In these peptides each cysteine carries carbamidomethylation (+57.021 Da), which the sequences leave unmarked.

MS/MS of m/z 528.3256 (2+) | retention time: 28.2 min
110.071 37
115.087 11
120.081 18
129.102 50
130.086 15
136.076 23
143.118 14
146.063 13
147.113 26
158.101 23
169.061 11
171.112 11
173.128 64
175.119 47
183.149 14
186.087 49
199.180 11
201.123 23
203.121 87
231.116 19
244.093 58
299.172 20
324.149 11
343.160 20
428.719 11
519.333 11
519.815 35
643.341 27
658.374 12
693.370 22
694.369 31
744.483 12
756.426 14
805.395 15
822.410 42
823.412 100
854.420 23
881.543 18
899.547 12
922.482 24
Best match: RTIFLLHR
How sure: 90%
Mods: none
Molecular formula: C49H82N16O10
Theoretical neutral mass: 1054.6400 Da
Precursor mass error: -3.2 ppm
Explained intensity: 17%
Cleavages seen: 3 of 7
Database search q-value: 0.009
Assigned peaks: 175.12 is y1; 899.55 is y7; 744.48 is b6; 881.54 is b7; 519.82 is parent-NH3^2; 110.07 is H immonium; 120.08 is F immonium

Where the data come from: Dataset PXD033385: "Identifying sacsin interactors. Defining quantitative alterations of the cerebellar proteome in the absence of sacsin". The study covers Homo sapiens and Mus musculus. Sample details: strain: C57BL/6; material: cerebellum; genotype: wild type; extract: whole tissue lysate (8 M urea); method: Orbitrap Exploris 480. Proteins were digested with trypsin. Fragmented by HCD.